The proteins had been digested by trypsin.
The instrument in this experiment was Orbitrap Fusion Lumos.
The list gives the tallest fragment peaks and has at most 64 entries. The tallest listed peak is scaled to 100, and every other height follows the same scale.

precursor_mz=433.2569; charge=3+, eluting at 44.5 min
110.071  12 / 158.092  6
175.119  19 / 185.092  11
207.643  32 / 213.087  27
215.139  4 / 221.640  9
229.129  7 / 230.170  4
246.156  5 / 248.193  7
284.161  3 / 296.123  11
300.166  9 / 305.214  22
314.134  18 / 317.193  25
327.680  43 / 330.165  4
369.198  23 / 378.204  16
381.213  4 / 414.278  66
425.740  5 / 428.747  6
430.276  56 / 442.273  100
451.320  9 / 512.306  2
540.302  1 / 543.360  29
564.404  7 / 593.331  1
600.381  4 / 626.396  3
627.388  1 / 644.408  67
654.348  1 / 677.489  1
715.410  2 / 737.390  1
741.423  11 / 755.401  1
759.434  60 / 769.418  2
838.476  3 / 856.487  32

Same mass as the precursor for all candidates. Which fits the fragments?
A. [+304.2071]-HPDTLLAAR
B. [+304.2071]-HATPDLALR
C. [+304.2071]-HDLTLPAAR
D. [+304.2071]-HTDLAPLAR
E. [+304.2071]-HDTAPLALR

A, sequence [+304.2071]-HPDTLLAAR. A count of matched b and y ions gives 15 for A, 5 for B, 7 for C, 6 for D and 5 for E.

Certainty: confident
Marked peaks: 175.119 [y1] | 246.156 [y2] | 317.193 [y3] | 430.276 [y4] | 543.360 [y5] | 644.408 [y6] | 759.434 [y7] | 856.487 [y8] | 428.747 [y8++] | 442.273 [b1] | 221.640 [b1++] | 654.348 [b3] | 327.680 [b3++] | 755.401 [b4] | 378.204 [b4++] | 158.092 [y1-NH3] | 229.129 [y2-NH3] | 300.166 [y3-NH3] | 626.396 [y6-H2O] | 741.423 [y7-H2O] | 838.476 [y8-H2O] | 737.390 [b4-H2O] | 369.198 [b4-H2O++] | 425.740 [b5-H2O++] | 414.278 [a1] | 185.092 [PD-CO internal] | 213.087 [PD internal] | 215.139 [TL internal] | 296.123 [PDT-H2O internal] | 314.134 [PDT internal] | 330.165 [DTL internal] | 540.302 [PDTLL internal] | 110.071 [H immonium] | 305.214 [tag ion]